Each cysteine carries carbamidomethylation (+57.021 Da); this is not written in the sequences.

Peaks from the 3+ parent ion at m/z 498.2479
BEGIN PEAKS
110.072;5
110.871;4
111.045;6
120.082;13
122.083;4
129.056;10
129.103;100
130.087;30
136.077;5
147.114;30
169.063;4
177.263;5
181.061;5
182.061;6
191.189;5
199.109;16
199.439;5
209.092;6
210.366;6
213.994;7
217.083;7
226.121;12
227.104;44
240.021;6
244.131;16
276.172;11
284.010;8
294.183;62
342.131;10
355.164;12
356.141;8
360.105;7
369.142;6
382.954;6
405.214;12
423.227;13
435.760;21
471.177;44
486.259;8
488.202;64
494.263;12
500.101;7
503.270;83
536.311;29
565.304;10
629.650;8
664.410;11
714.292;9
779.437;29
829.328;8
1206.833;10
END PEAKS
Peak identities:
129.103 y1-H2O
503.270 y8++
488.202 b4
294.183 y2
227.104 b2-NH3
471.177 b4-NH3
130.087 y1-NH3
147.114 y1
779.437 y6
536.311 y4
244.131 b2
423.227 y3
120.082 immonium F
405.214 y3-H2O
355.164 b3-H2O
226.121 b2-H2O
494.263 y8-H2O++
276.172 y2-H2O
664.410 y5
342.131 int(EDP)
714.292 b6
829.328 b7
486.259 int(EN(+0.98)KI)
360.105 int(DED)
Sequence: KDEDPEN(+0.98)KIEFK (confidence 99%)
PTMs: deamidation on N7
Molecular formula: C65H101N15O25
Calculated monoisotopic mass: 1491.7093 Da
Mass error: +8.4 ppm
Cleavages seen: 8 of 11
Protein match: Protein Red (IK, Q13123)
Protein's organism: Homo sapiens
Measured neutral mass: 1491.722 Da
Stretches of unproven order: K1-D2, E3-D4, P5-E6

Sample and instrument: The material is from Homo sapiens. The digesting enzyme was trypsin. Peptide fragmentation: HCD.